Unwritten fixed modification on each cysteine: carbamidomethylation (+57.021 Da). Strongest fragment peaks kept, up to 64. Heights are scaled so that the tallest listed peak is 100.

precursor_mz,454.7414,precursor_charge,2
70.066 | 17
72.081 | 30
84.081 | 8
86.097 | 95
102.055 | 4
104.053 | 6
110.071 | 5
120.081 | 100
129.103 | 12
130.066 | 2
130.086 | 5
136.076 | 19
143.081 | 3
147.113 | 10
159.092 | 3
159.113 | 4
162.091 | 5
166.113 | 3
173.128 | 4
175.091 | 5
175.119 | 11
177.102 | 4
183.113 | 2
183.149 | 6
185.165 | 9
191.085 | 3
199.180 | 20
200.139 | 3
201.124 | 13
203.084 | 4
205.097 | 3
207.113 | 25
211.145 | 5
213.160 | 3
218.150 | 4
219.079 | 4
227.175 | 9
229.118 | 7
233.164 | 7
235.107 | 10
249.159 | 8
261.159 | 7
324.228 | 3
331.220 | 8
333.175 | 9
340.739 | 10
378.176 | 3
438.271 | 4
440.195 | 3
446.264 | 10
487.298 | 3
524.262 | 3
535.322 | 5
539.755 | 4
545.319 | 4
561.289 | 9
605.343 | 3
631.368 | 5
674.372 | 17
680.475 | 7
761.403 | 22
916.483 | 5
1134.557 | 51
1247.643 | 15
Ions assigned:
84.08 → imm. K-NH3
86.10 → imm. L/I
102.06 → imm. E
120.08 → imm. F
129.10 → y1-H2O
130.09 → y1-NH3
147.11 → y1
173.13 → internal SL-CO
183.11 → internal SL-H2O
201.12 → internal SL
207.11 → a2
229.12 → internal LD
235.11 → b2
333.18 → y3
446.26 → y4
561.29 → y5
674.37 → y6
761.40 → y7
Best candidate: FSLDLGEK
Confidence: almost certain
Alternatives: none found
PTMs: none; Precursor mass error: +3.5 ppm; Intensity explained: 51%; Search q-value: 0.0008

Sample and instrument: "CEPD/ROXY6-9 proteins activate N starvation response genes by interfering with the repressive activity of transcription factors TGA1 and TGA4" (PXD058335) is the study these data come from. The sample is from Arabidopsis thaliana. Sample details: strain: Col-0; material: root; treatment: biotin 150 µM, 1 h; extract: streptavidin pull-down of biotinylated proteins. Protein digestion was performed with trypsin. Note that the instrument was Q Exactive HF. Fragment m/z values are singly charged equivalents where a charge could be assigned, and as recorded otherwise.